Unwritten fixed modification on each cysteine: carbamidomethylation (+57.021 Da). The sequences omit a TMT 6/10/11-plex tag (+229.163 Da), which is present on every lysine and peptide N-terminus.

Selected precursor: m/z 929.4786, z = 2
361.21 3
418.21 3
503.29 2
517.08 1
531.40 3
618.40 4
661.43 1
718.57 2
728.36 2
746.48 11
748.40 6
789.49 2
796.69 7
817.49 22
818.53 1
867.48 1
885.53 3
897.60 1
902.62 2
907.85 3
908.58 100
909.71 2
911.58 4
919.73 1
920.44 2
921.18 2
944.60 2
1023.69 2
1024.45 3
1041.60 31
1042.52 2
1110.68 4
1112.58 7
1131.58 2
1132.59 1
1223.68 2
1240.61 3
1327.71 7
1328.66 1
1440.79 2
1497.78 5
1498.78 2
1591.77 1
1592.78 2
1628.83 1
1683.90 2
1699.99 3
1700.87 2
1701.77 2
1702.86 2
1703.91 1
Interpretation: MGLSQAPPVSWNGER (confidence 0.99)
Mods: only the fixed ones | Elemental formula: C78[13C]4H129N22[15N]O24S | Precursor mass error: +1.1 ppm | Matched intensity: 41% | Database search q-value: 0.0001 | Protein match: Ubiquitin carboxyl-terminal hydrolase 36 (USP36, Q9P275) | Stretches of unproven order: M1-G2, P8-V9, S10-E14
Marked peaks: 418.21 [b2], 503.29 [a3], 531.40 [b3], 618.40 [b4], 746.48 [b5], 748.40 [y6], 789.49 [a6], 817.49 [b6], 818.53 [b6 isotope], 944.60 [y8], 1024.45 [y9-17], 1041.60 [y9], 1042.52 [y9 isotope], 1110.68 [b9], 1112.58 [y10], 1240.61 [y11], 1327.71 [y12], 1328.66 [y12 isotope], 1683.90 [b14]

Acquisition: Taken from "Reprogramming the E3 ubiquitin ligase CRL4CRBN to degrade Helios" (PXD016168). Sample from Homo sapiens. Recorded for this sample: run type: fraction series; strain: Jurkat; material: cells; health: T-cell acute lymphoblastic leukemia cell line; time: 4 hours; tmt channels: vehicle (DMSO) x3, ALV1 1 µM, ALV2 1 µM; fraction: 11. Digestion enzyme: trypsin. Instrument: Orbitrap Fusion Lumos, CID. Expect fragment mass errors of up to 0.5 m/z.